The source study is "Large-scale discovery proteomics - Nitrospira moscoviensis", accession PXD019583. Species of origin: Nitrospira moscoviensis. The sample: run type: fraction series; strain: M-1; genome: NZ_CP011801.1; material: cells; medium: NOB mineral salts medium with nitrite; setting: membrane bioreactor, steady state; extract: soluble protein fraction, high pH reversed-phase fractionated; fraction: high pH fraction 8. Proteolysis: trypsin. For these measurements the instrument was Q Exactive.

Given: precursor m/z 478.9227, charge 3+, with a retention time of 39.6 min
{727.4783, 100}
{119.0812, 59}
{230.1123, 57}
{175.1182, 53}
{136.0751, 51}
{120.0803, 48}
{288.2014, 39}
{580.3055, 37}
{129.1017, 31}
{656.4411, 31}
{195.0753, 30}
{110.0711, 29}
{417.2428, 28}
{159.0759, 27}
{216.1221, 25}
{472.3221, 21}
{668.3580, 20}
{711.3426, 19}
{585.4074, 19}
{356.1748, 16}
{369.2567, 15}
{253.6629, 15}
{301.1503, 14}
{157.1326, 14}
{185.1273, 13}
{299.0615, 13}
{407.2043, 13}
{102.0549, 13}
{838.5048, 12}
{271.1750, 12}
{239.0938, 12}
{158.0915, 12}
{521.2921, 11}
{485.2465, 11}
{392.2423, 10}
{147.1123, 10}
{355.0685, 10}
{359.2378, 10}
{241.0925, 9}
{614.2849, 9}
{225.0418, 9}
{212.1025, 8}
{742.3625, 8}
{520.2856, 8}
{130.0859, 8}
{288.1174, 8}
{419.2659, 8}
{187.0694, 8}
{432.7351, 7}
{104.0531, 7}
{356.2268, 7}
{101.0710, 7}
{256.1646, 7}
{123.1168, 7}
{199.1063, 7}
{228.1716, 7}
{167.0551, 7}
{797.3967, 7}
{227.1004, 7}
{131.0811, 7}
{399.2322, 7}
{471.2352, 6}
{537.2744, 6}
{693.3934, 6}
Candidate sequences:
#1 VKQVDGDLYEIR | very high
Chemical formula: C63H103N17O21
Theoretical neutral mass: 1433.7514 Da
Matched intensity: 25%
Cleavages seen: 7 of 11
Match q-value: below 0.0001
Protein match: Uncharacterized protein (NITMOv2_1741, A0A0K2GB14)
Organism: Nitrospira moscoviensis
Order taken from the database: V1-K2, V4-D7
Explained peaks: imm Q = 101.0710 | imm E = 102.0549 | imm Y = 136.0751 | y(1)-NH3 = 158.0915 | y(1) = 175.1182 | b(2) = 228.1716 | y(2)-NH3 = 271.1750 | y(2) = 288.2014 | b(3) = 356.2268 | y(3)-H2O = 399.2322 | y(3) = 417.2428 | y(4) = 580.3055 | y(5) = 693.3934 | b(7) = 742.3625
Probable second peptide in the scan: TQAAILAIR (2+, m/z 478.80): b(2) = 230.1123 | b(3) = 301.1503 | y(3) = 359.2378 | y(4) = 472.3221 | y(5) = 585.4074 | y(6) = 656.4411 | y(7) = 727.4783